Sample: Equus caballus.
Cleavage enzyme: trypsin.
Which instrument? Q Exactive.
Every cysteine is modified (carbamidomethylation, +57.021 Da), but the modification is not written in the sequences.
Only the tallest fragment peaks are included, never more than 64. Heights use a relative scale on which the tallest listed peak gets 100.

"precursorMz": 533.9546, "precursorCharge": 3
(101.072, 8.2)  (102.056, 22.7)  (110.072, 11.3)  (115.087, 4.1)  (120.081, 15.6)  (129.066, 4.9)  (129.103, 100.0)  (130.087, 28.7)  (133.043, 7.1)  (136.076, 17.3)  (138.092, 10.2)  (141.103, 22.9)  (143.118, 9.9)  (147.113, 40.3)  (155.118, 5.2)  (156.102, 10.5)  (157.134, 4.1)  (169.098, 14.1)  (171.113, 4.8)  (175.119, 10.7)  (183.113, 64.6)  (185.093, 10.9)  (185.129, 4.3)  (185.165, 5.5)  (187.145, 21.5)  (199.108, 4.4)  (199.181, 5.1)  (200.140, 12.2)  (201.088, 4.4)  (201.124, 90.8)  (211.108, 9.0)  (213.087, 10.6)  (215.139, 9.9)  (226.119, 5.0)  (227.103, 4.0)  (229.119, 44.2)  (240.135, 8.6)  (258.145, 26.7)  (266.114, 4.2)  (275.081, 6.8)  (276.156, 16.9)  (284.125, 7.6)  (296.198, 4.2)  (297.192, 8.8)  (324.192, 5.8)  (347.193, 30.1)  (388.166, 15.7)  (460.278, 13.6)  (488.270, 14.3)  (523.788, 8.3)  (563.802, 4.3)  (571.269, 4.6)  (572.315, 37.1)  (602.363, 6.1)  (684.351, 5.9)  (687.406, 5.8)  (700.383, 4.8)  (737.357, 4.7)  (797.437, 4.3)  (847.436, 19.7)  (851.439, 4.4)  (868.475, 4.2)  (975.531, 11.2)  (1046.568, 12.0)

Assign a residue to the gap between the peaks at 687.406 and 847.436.
Taking the difference yields 160.030, in agreement with cysteine (C) with carbamidomethylation, residue mass 160.031.

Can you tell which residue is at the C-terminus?
K, lysine.

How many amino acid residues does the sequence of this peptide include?
Length: 14 residues.

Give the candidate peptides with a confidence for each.
EVIDPAKCNLLAEK (confidence 0.99)

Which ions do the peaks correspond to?
147.113  y1
276.156  y2
347.193  y3
460.278  y4
687.406  y6
847.436  y7
975.531  y8
488.270  y8 2+
1046.568  y9
523.788  y9 2+
572.315  y10 2+
229.119  b2
129.103  y1-H2O
130.087  y1-NH3
258.145  y2-H2O
563.802  y10-NH3 2+
211.108  b2-H2O
324.192  b3-H2O
102.056  a1
201.124  a2
141.103  int PA-CO
157.134  int LA-CO
169.098  int PA
185.093  int DP-CO
185.129  int LA
200.140  int AK
201.088  int AE
213.087  int DP
275.081  int CN
284.125  int DPA
297.192  int PAK
388.166  int CNL
571.269  int PAKCN
684.351  int PAKCNL
133.043  imm. C(cam)